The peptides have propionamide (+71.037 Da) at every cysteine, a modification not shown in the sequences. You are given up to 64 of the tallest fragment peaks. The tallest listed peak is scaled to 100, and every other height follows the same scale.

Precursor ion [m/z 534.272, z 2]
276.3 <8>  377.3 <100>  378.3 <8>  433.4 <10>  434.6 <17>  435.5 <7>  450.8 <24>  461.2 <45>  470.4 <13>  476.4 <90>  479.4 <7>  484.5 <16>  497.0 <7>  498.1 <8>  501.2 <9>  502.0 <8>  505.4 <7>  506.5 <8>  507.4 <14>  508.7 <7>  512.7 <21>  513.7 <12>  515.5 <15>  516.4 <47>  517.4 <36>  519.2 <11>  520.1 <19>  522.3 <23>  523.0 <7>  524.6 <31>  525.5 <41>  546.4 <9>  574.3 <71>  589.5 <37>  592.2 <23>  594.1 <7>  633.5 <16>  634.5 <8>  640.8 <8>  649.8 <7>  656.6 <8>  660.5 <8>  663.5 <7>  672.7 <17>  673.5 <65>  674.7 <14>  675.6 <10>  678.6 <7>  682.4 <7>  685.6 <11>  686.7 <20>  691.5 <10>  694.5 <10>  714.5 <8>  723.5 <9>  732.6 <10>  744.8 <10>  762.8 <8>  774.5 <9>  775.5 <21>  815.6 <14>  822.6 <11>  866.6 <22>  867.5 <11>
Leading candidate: EYDALVTTR
Certainty: very high
Modifications: none
Elemental formula: C46H74N12O17
Calculated monoisotopic mass: 1066.5295 Da
Matched intensity: 44%
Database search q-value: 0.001
Order not fixed by the main ion series: E1-Y2, T8-R9
What each peak is: 276.3 [y2]; 377.3 [y3]; 378.3 [y3 M+1]; 461.2 [b4-H2O]; 476.4 [y4]; 479.4 [b4]; 525.5 [parent-H2O^2]; 574.3 [b5-H2O]; 589.5 [y5]; 660.5 [y6]; 663.5 [a6]; 673.5 [b6-H2O]; 691.5 [b6]; 774.5 [b7-H2O]; 775.5 [y7]

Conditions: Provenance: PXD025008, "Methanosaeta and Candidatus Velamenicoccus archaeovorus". Conditions of this sample: run type: fraction series; organism: Methanosaeta and Candidatus Velamenicoccus archaeovorus (enrichment culture); material: cells; medium: methanogenic medium with limonene as carbon source; extract: 10 000 S pellet (10kS cells); fraction: gel slice 02. The digest was prepared with trypsin. Run on LTQ Orbitrap Velos, fragmented with CID. Fragment masses are of low resolution, good to about 0.5 m/z.